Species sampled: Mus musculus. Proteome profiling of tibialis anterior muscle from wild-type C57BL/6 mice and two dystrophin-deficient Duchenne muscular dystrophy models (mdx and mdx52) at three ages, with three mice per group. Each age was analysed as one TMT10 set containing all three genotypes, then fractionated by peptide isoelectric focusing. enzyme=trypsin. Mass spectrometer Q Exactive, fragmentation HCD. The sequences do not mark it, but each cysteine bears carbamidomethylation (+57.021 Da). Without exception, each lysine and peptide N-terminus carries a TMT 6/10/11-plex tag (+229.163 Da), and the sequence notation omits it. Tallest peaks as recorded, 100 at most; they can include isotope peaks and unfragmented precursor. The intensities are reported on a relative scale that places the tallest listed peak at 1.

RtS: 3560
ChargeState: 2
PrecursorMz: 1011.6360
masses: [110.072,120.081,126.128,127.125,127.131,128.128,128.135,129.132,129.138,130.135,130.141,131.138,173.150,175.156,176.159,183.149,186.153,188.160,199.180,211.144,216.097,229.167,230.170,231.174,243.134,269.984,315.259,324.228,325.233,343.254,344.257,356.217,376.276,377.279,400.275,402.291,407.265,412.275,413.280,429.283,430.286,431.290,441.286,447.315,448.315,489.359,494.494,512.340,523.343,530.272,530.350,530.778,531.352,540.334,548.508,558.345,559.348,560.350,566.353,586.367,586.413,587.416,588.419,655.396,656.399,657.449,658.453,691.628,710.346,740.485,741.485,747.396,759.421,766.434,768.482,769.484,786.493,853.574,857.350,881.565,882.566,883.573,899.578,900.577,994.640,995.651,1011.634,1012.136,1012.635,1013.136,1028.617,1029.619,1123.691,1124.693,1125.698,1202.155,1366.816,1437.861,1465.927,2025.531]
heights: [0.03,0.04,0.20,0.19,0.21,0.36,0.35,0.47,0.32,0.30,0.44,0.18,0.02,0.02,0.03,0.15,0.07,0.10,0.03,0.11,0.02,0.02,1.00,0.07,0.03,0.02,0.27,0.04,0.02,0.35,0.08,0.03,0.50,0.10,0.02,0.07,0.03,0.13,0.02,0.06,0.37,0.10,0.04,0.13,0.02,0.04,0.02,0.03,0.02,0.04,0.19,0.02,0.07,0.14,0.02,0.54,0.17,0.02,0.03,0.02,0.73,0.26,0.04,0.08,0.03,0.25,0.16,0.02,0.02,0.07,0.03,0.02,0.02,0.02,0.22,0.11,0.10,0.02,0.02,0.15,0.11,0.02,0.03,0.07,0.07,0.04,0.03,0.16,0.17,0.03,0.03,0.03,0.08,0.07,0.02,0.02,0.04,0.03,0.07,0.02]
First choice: LSQPILLELEAPLK
Conf.: high
Modified residues: only the fixed ones
Chemical formula: C89[13C]8H166N18[15N]2O25
Precursor mass error: +1.6 ppm
Backbone bonds with an ion: 13 of 13
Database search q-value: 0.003
Neutral mass: 2021.257 Da
Cleavage: one end was not made by the enzyme
Annotation: 126.13: tag reporter, 127.13: tag reporter, 127.13: tag reporter, 128.13: tag reporter, 128.14: tag reporter, 129.13: tag reporter, 129.14: tag reporter, 130.14: tag reporter, 130.14: tag reporter, 131.14: tag reporter, 183.15: internal-PI-CO, 211.14: internal-PI, 216.10: internal-SQ, 230.17: cleaved tag, 231.17: cleaved tag iso1, 243.13: internal-LE, 315.26: a1, 324.23: internal-PIL, 343.25: b1, 344.26: b1 iso1, 356.22: internal-LLE, 376.28: y1, 377.28: y1 iso1, 402.29: a2, 412.28: b2-H2O, 413.28: b2-H2O iso1, 430.29: b2, 431.29: b2 iso1, 489.36: y2, 530.35: a3, 531.35: a3 iso1, 540.33: b3-H2O, 558.35: b3, 559.35: b3 iso1, 560.35: b3 iso2, 566.35: internal-PILLE, 586.41: y3, 587.42: y3 iso1, 588.42: y3 iso2, 655.40: b4, 656.40: b4 iso1, 657.45: y4, 658.45: y4 iso1, 740.49: a5, 741.49: a5 iso1, 768.48: b5, 769.48: b5 iso1, 786.49: y5, 853.57: a6, 881.57: b6, 882.57: b6 iso1, 883.57: b6 iso2, 899.58: y6, 1011.63: p++, 1028.62: y7, 1029.62: y7 iso1, 1123.69: b8, 1124.69: b8 iso1, 1125.70: b8 iso2